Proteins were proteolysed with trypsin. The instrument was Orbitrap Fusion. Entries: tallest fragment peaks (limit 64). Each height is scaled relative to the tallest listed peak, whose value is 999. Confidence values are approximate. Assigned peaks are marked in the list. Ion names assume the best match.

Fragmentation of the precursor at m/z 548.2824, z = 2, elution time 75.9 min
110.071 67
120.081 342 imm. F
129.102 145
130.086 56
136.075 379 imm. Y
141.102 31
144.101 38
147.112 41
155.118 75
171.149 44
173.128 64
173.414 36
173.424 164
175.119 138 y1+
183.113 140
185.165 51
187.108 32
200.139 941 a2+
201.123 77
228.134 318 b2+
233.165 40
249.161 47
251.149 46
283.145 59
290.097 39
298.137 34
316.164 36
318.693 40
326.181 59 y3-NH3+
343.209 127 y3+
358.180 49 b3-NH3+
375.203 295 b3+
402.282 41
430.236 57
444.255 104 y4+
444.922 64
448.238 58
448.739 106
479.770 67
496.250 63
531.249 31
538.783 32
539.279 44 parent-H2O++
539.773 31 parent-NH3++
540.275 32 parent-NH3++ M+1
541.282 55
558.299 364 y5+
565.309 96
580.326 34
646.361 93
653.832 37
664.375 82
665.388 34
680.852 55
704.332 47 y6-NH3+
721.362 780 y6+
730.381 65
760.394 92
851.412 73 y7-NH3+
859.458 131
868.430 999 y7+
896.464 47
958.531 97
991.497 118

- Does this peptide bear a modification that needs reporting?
  None.

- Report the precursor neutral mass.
  Computed: 1094.550 Da. Method: (m/z − 1.00728) × 2.

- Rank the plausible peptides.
  NLFYNTPAR [0.99]

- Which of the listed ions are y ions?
  y1, y3, y4, y5, y6 and y7.

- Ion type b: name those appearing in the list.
  b2 and b3.

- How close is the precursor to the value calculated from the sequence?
  Using the theoretical m/z of 548.2827, one obtains an error of -0.6 ppm.

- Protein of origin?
  DNA mismatch repair protein MutL (mutL, A0AA41KA90, Enterocloster citroniae), residues 149 to 157 (other genes whose proteins hold it: 2).